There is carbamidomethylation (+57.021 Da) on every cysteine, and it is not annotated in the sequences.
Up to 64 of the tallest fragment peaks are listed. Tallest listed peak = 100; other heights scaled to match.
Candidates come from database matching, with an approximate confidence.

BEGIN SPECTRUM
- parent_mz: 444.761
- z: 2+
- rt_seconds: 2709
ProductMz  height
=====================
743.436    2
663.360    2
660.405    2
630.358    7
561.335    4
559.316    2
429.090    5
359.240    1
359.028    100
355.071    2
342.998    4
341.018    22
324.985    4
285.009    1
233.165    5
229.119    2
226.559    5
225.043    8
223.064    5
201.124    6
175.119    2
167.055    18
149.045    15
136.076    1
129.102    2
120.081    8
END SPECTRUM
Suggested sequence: DLVTVVSR - strong
Mods: none | Formula: C38H69N11O13 | Backbone bonds with an ion: 3 of 7 | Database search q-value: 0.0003 | Observed mass: 887.507 Da
What each peak is:
- 175.12: y1
- 201.12: a2
- 229.12: b2
- 561.34: y5
- 660.41: y6
Probably mixed in: FLAAEALR, 2+, precursor 445.76. Ions: y3 359.24, y5 559.32, y6 630.36, y7 743.44

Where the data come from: Sample from Fomitopsis pinicola. The proteins underwent trypsin digestion. The instrument used was Orbitrap Exploris 480.